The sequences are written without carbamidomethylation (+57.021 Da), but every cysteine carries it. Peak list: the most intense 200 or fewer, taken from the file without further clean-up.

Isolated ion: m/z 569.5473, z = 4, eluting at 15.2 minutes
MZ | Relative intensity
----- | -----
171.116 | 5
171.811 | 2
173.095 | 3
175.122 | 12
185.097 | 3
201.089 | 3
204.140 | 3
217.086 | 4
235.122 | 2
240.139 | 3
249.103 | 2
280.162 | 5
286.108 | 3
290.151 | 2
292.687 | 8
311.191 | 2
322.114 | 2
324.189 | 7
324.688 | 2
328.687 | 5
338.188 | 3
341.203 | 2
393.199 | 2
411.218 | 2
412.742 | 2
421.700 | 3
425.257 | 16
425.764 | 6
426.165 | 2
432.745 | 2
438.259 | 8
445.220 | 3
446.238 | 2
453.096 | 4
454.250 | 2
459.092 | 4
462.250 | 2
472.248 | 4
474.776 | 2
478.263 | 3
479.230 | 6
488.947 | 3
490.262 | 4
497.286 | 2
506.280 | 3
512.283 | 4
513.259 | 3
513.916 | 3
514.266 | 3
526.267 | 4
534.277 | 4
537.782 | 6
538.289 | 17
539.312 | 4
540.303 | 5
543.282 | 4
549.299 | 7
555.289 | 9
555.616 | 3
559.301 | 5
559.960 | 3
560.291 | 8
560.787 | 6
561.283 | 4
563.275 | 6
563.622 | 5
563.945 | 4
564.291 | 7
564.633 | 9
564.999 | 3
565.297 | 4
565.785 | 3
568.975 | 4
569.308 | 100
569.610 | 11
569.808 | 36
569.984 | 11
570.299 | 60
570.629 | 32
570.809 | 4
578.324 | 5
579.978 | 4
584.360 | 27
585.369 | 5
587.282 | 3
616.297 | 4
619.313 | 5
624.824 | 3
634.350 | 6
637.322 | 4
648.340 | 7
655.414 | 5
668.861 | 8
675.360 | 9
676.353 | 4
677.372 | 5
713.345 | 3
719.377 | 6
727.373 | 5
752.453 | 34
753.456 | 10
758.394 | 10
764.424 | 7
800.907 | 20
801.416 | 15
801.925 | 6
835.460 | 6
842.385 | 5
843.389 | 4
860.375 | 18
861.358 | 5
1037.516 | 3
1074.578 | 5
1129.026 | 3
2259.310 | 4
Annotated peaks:
  175.122 y1 +R
  290.151 y2 +D
  490.262 y4 +SL
  648.340 y6 +GT
  719.377 y7 +A
  446.238 y9++ +TA
  800.907 y15++
  534.277 y15+++
  538.289 b4
  675.360 b5 +H
  338.188 b5++
  543.282 b14+++
  472.248 y4-H2O
Best hit: FRPHHPEERPTTAAGTSLDR (confidence 90%)
Mods: none
Monoisotopic mass: 2274.1254 Da
Mass error: +15.2 ppm
Explained intensity: 11%
Bonds covered: 8 of 19
Protein: Glypican-4 (GPC4, O75487)

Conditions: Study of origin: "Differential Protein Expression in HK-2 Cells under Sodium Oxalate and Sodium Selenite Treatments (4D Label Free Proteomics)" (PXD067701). Derived from Homo sapiens. The sample: strain: HK-2; material: cells; treatment: sodium oxalate. The digesting enzyme was trypsin. Spectra were recorded on Q Exactive using HCD fragmentation.